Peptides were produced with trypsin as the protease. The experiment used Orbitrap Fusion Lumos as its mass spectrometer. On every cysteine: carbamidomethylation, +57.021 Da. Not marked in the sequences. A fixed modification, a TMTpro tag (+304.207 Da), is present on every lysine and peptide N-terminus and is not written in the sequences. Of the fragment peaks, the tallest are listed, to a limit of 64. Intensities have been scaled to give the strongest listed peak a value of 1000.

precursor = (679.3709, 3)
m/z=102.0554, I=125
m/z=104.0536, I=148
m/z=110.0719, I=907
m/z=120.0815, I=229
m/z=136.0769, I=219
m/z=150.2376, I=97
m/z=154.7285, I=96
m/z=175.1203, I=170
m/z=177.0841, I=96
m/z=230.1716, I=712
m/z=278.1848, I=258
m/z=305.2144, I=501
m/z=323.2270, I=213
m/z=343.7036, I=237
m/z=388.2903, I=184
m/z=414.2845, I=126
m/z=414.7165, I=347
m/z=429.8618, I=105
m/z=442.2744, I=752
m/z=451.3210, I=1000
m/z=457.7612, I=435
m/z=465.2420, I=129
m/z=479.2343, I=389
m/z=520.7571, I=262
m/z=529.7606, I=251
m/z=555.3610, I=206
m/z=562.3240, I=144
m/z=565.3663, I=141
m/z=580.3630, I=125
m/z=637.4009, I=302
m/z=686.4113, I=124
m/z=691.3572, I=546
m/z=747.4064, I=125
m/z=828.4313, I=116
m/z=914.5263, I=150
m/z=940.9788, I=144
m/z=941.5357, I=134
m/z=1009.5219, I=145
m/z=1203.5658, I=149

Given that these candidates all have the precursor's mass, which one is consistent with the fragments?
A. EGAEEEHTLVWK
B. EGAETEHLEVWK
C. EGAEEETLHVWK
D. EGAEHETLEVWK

Option: D; peptide: EGAEHETLEVWK.

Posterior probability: 99%
Ion assignments:
y1	451.3210
H immonium	110.0719
b4	691.3572
tag ion	305.2144
b6 2+	479.2343
b5 2+	414.7165
y2	637.4009
b7-H2O 2+	520.7571
b7 2+	529.7606
b3	562.3240
E immonium	102.0554
b5	828.4313